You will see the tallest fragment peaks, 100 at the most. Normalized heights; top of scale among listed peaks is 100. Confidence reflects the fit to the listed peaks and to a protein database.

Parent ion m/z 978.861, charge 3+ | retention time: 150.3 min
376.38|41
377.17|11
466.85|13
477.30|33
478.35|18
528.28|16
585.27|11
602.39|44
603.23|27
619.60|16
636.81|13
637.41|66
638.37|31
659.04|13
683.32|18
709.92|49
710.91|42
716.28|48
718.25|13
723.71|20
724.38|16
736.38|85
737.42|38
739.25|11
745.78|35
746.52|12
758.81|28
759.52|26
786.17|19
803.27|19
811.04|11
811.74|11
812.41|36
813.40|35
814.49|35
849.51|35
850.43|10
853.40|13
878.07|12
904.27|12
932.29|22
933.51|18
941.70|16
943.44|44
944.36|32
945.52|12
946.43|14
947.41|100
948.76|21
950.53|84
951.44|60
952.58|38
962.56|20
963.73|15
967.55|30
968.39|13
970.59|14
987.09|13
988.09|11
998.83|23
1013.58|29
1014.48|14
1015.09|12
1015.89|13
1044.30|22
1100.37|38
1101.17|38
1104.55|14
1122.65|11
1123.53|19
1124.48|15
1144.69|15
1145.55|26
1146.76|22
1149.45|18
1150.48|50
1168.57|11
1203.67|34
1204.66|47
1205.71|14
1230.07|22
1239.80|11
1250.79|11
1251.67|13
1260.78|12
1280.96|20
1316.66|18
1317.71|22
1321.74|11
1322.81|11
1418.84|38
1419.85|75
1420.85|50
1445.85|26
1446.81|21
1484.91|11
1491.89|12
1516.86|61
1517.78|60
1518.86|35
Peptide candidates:
#1 [+229.1629]-AAC[+57.0215]AISFPGVIEAPAQC[+57.0215]LIVC[+57.0215]TK[+229.1629]	99%
Molecular formula: C124[13C]8H218N30[15N]2O36S3 | Monoisotopic mass: 2933.5583 Da | Explained intensity: 38% | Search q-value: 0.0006 | From protein: Tryptophanyl-tRNA synthetase (PAPYR_6245, A0ABQ8UFU8) | Position in protein: 157-179 | Measured neutral mass: 2933.561 Da
What each peak is: {"y1": 376.38, "y2": 477.30, "y3": 637.41, "y3 M+1": 638.37, "b11²⁺": 659.04, "y10²⁺": 709.92, "b12²⁺": 723.71, "y4": 736.38, "y4 M+1": 737.42, "y11²⁺": 745.78, "y5": 849.51, "y5 M+1": 850.43, "b7": 950.53, "b7 M+1": 951.44, "y6": 962.56, "y6 M+1": 963.73, "b17²⁺": 987.09, "b19²⁺": 1100.37, "b9": 1104.55, "y7": 1122.65, "b10": 1203.67, "y8": 1250.79, "y22²⁺": 1317.71, "y9": 1321.74, "y9 M+1": 1322.81, "y10": 1418.84, "b12": 1445.85, "b12 M+1": 1446.81, "b13": 1516.86, "b13 M+1": 1517.78}

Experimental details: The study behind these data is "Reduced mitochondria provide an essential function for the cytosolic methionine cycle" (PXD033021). Sample species: Paratrimastix pyriformis. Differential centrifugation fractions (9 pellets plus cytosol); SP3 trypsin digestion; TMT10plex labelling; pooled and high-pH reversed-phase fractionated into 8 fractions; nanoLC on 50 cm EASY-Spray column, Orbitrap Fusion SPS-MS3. Cleaved with trypsin. Fragmentation by CID; spectra measured on Orbitrap Fusion. Expect fragment mass errors of up to 0.5 m/z.